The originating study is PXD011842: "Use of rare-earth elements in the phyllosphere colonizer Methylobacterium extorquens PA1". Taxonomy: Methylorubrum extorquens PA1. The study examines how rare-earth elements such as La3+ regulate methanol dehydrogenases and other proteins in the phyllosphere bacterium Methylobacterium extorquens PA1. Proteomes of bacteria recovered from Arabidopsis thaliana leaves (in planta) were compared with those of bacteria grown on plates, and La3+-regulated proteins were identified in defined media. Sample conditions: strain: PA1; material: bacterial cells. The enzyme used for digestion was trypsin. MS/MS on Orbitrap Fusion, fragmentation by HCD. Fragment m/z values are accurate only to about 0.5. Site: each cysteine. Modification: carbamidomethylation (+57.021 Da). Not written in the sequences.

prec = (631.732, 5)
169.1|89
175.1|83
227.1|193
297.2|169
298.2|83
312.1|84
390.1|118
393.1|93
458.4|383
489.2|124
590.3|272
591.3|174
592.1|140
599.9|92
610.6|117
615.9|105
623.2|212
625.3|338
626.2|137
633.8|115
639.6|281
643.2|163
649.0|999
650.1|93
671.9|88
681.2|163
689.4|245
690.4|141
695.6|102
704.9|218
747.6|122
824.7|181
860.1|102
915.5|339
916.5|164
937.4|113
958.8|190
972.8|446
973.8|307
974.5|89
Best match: VGAERNEAEARPKPAAPGAAPAQPEVTVSQR (90%)
Elemental formula: C133H220N44O45 | Theoretical neutral mass: 3153.6279 Da | Bonds covered: 10 of 30 | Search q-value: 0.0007 | Precursor neutral mass: 3153.624 Da
Annotation: 175.1 [y1], 390.1 [y3], 458.4 [y8++], 489.2 [y4], 590.3 [y5], 625.3 [b19+++], 649.0 [b20+++], 681.2 [b21+++], 689.4 [y6], 690.4 [y6 M+1], 704.9 [b13++ or b22+++], 747.6 [b23+++], 824.7 [b16++], 915.5 [y8], 916.5 [y8 M+1], 972.8 [b20++]